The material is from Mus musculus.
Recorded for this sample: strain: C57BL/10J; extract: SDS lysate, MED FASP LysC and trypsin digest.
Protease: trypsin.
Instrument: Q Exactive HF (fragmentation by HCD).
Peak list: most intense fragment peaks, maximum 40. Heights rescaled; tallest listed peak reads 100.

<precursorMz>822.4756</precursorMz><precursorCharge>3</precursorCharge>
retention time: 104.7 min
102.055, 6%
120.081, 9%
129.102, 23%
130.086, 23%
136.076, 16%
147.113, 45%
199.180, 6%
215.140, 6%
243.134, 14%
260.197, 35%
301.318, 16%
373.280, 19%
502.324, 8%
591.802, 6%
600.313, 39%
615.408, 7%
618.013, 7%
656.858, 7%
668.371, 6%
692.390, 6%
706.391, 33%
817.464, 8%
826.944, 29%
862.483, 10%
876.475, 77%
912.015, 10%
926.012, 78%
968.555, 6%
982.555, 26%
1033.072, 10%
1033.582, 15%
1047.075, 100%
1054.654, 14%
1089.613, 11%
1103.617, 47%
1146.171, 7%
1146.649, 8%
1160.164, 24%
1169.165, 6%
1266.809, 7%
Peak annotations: y1 +K at 147.113 | y2 +L at 260.197 | y3 +L at 373.280 | y4 +E at 502.324 | y5 +L at 615.408 | y10 at 1054.654 | y12 +LV at 1266.809 | b10++ at 600.313 | b11++ +L at 656.858 | b12++ +V at 706.391 | b15++ +PSG at 826.944 | b16++ +V at 876.475 | b17++ +V at 926.012 | b18++ +L at 982.555 | b19++ +E at 1047.075 | b20++ +L at 1103.617 | b21++ +L at 1160.164 | y1-H2O at 129.102 | y1-NH3 at 130.086 | y19-H2O++ at 1033.072 | b10-NH3++ at 591.802 | a2 at 199.180 | LE-CO internal at 215.140 | LE internal at 243.134 | immonium E at 102.055 | y19-H2O++ 13C at 1033.582
Candidates:
1. LIRDIMERGDLVPSGVVLELLK [probable, 90%]
Modifications: none; Error: -1.5 ppm; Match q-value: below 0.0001; Observed mass: 2464.405 Da